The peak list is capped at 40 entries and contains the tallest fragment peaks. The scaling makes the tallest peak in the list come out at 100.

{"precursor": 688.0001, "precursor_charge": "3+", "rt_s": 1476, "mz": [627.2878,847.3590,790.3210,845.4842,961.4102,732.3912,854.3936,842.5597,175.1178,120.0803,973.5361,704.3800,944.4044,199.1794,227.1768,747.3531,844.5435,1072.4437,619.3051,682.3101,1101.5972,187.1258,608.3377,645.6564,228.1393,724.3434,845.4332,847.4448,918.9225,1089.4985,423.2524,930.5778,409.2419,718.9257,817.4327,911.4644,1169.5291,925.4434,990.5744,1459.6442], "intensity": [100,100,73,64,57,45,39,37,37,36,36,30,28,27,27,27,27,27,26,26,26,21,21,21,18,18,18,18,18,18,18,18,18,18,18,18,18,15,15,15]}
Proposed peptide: LIKDDFLQQNGYSSYDR [99%]
Modified residues: none; Formula: C91H136N24O31; Calculated monoisotopic mass: 2060.9803 Da; Error: -0.9 ppm; Share of listed intensity explained: 66%; Bonds covered: 10 of 16; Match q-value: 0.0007; Precursor neutral mass: 2060.978 Da
Peak annotations:
y1 175.1178
y5 627.2878
y6 790.3210
y7 847.3590
y8 961.4102
y9 1089.4985
y14^2 854.3936
b2 227.1768
b6 732.3912
b7 845.4842
b7^2 423.2524
b8 973.5361
b9 1101.5972
b10^2 608.3377
b16^2 944.4044
y9-NH3 1072.4437
y12-H2O 1459.6442
a2 199.1794
precursor-NH3^3 682.3101
imm F 120.0803

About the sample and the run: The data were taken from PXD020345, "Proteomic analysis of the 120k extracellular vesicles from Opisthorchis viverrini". Material from Opisthorchis viverrini was analysed. Vesicles from adult fluke culture medium purified by ultracentrifugation and an iodixanol gradient; trypsin shaving, sonication cargo release, Triton/SDS membrane solubilisation; in-gel digestion (5 slices); Eksigent nanoLC C18, TripleTOF 6600, positive mode, information-dependent acquisition. Sample details: material: 120k extracellular vesicles from adult worm excretory/secretory products; medium: RPMI 1640 with 1% glucose; extract: intravesicular cargo proteins (sonication release); fraction: gel slice 2. The digestion used trypsin. The instrument was TripleTOF 6600.